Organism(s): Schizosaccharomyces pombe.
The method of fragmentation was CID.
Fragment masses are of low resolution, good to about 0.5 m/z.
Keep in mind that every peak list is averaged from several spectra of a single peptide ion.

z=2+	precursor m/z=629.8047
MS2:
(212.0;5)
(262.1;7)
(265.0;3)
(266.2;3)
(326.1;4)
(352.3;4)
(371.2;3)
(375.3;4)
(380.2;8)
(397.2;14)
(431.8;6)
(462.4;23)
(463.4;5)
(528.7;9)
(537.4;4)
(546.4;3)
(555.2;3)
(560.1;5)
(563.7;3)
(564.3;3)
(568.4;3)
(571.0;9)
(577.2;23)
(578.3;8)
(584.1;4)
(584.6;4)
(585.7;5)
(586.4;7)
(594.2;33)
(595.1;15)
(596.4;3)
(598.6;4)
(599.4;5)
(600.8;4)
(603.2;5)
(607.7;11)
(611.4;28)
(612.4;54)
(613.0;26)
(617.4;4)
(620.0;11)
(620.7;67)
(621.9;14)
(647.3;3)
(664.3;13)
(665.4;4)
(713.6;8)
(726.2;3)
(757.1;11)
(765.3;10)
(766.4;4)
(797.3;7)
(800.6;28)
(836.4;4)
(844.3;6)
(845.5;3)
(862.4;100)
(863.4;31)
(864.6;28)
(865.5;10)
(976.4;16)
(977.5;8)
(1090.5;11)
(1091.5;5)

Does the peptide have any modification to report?
No, none to report.

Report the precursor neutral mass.
Neutral mass: 1257.595 Da; formula: (m/z − 1.00728) × 2.

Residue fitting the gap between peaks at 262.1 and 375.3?
Observed difference: 113.2. Matching residue: leucine or isoleucine (L/I). Residue mass: 113.1.

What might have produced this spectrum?
1. APNNPTSDSISR [0.99]

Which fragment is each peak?
862.4  y8+
620.7  precursor-H2O++
594.2  y11++
863.4  y8+ isotope
462.4  y4+
577.2  y5+ or b6-H2O+
976.4  y9+
397.2  b4+
664.3  y6+
1090.5  y10+
765.3  y7+
380.2  b4-NH3+
977.5  y9+ isotope
797.3  b8+
262.1  y2+
431.8  y8++
844.3  y8-H2O+
463.4  y4+ isotope
1091.5  y10+ isotope
766.4  y7+ isotope
375.3  y3+
647.3  y6-NH3+
266.2  b3-NH3+

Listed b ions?
b4 and b8.

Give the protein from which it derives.
INO80 complex subunit 2 (ies2, O14210), residues 244 to 255.